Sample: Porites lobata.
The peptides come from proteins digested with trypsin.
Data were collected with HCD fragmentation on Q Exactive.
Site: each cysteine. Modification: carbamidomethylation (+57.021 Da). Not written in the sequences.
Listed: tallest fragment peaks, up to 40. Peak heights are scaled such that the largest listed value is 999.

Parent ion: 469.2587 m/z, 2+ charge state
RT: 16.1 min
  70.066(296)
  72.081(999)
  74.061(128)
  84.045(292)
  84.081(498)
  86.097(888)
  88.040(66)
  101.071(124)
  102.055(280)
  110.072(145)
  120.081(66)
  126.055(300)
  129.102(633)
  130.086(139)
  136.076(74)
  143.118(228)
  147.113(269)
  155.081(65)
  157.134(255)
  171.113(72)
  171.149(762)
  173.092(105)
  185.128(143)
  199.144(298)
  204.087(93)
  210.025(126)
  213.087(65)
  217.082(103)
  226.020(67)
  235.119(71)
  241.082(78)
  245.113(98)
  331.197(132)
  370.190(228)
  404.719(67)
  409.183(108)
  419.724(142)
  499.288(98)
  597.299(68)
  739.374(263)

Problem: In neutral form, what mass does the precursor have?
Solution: That works out to 936.503 Da: (m/z − 1.00728) × 2.

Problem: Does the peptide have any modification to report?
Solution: No, none to report.

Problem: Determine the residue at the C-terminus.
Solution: Lysine, i.e. K.

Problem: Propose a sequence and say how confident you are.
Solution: VVAAHEPSK, 99%

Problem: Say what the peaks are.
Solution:
72.08 immonium V
171.15 a2+
129.10 y1-H2O+
84.08 immonium K-NH3
199.14 b2+
70.07 immonium P
84.05 immonium E-H2O
102.06 immonium E
147.11 y1+
739.37 y7+
370.19 y7++
143.12 int VA-CO
110.07 immonium H
419.72 y8++
130.09 y1-NH3+
331.20 y3+
409.18 int AAHE
171.11 int VA
597.30 y5+

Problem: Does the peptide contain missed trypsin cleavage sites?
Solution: None.

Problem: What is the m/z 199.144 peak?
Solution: m/z: 199.144 | Ion: b2+ | Description: the first 2 residues (VV), charge 1+